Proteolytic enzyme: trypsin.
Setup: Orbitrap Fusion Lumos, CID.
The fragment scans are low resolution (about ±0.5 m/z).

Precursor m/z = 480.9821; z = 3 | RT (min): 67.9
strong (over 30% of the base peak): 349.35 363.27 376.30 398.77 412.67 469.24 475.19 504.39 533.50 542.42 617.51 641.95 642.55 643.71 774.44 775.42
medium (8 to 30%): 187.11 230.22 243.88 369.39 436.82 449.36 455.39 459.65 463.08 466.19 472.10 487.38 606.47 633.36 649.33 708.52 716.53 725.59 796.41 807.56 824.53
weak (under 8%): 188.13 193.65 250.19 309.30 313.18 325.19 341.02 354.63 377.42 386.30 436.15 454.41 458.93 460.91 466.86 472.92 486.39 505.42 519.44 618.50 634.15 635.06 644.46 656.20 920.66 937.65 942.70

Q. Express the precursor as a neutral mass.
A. The expression (m/z − 1.00728) × 3 evaluates to 1439.924 Da.

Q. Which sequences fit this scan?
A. [+229.1629]-RLPEVIQK[+229.1629]
Confidence in the match: 99%

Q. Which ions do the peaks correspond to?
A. {"376.30": "y1", "504.39": "y2", "617.51": "y3", "309.30": "y3²⁺", "716.53": "y4", "942.70": "y6", "472.10": "y6²⁺", "386.30": "b1", "193.65": "b1²⁺", "250.19": "b2²⁺", "725.59": "b4", "363.27": "b4²⁺", "824.53": "b5", "412.67": "b5²⁺", "937.65": "b6", "469.24": "b6²⁺", "533.50": "b7²⁺", "486.39": "y2-H2O", "487.38": "y2-NH3", "463.08": "y6-H2O²⁺", "519.44": "y7-H2O²⁺", "807.56": "b5-NH3", "920.66": "b6-NH3", "475.19": "p-H2O³⁺", "377.42": "y1 M+1", "505.42": "y2 M+1", "618.50": "y3 M+1"}